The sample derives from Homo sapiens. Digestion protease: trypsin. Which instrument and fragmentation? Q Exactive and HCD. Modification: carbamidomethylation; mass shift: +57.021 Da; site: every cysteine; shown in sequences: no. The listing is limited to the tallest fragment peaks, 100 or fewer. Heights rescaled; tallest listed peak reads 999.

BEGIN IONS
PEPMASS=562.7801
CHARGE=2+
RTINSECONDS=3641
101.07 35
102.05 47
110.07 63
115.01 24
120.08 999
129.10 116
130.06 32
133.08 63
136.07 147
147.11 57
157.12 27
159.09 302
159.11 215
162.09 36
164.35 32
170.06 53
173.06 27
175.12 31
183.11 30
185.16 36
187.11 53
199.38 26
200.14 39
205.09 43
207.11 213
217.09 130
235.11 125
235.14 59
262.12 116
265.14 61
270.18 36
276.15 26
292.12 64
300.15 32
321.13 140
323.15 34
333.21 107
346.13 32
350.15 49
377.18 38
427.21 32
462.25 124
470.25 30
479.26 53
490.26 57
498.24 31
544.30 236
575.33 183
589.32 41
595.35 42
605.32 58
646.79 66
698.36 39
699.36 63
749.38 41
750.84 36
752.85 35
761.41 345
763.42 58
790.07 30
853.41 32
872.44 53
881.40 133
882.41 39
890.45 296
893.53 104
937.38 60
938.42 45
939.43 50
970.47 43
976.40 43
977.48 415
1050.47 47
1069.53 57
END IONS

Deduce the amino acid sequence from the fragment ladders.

The precursor has m/z 562.7801 and charge 2+, which gives a neutral mass of 1123.546 Da.

y series from the C-terminal end, starting value H2O + H+ (19.018):
y1 147.11: +128.09 = K
y3 333.21: +186.10 = maybe S + V; order not shown
y4 462.25: +129.04 = E
y5 575.33: +113.08 = L/I
y6 761.41: +186.08 = W
y7 890.45: +129.04 = E
y8 977.48: +87.03 = S
Difference between MH+ and the last y ion: 147.07 = F

So far the sequence reads FSEWLE{186.10}K, with masses in place of the unread parts. L is written for L/I.

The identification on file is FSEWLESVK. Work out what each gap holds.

Gap 186.10 -> SV (186.100)
The whole peptide comes to 1123.555 Da, against 1123.546 measured.

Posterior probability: 99%
Fragment annotation: 102.05: E immonium, 120.08: F immonium, 129.10: y1-H2O, 147.11: y1, 159.09: W immonium, 159.11: internal-SV-CO, 187.11: internal-SV, 207.11: a2, 217.09: b2-H2O, 235.11: b2, 333.21: y3, 346.13: b3-H2O, 462.25: y4, 575.33: y5, 761.41: y6, 872.44: y7-H2O, 890.45: y7, 977.48: y8